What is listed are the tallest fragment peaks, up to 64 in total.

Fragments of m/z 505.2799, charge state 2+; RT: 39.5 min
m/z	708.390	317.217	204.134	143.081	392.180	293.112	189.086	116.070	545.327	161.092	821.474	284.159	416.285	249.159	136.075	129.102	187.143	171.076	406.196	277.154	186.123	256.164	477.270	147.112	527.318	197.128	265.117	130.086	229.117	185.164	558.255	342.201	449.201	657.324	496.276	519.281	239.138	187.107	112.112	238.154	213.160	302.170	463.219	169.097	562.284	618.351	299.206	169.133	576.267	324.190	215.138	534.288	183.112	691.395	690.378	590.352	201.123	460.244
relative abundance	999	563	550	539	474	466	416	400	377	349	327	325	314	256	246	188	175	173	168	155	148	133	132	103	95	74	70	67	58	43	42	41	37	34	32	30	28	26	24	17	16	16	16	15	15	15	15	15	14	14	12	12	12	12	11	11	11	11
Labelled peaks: 147.112 -> y1 +K, 204.134 -> y2 +G, 317.217 -> y3 +I, 416.285 -> y4 +V, 545.327 -> y5 +E, 708.390 -> y6 +Y, 821.474 -> y7 +I, 189.086 -> b2 +ST, 302.170 -> b3 +I, 129.102 -> y1-H2O, 130.086 -> y1-NH3, 186.123 -> y2-H2O, 187.107 -> y2-NH3, 299.206 -> y3-H2O, 527.318 -> y5-H2O, 690.378 -> y6-H2O, 171.076 -> b2-H2O, 284.159 -> b3-H2O, 576.267 -> b5-H2O, 161.092 -> a2, 496.276 -> precursor-H2O(2+), 185.164 -> int. VI-CO, 187.143 -> int. TI-CO, 197.128 -> int. TI-H2O, 201.123 -> int. EV-CO, 213.160 -> int. VI, 215.138 -> int. TI, 229.117 -> int. EV, 249.159 -> int. IY-CO, 265.117 -> int. YE-CO, 277.154 -> int. IY, 293.112 -> int. YE, 324.190 -> int. EVI-H2O, 342.201 -> int. EVI, 392.180 -> int. YEV, 406.196 -> int. IYE, 136.075 -> imm(Y)
Proposed peptide: STIYEVIGK
Est. probability: 0.99
Alternatives: none in contention
Mods: none
Chemical formula: C46H76N10O15
Theoretical neutral mass: 1008.5492 Da
Cleavages seen: 7 of 8
Source protein: Natural killer cell receptor 2B4 (CD244, Q9BZW8)
Taxon: Homo sapiens

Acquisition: The specimen is from Homo sapiens. Peptide fragmentation: HCD.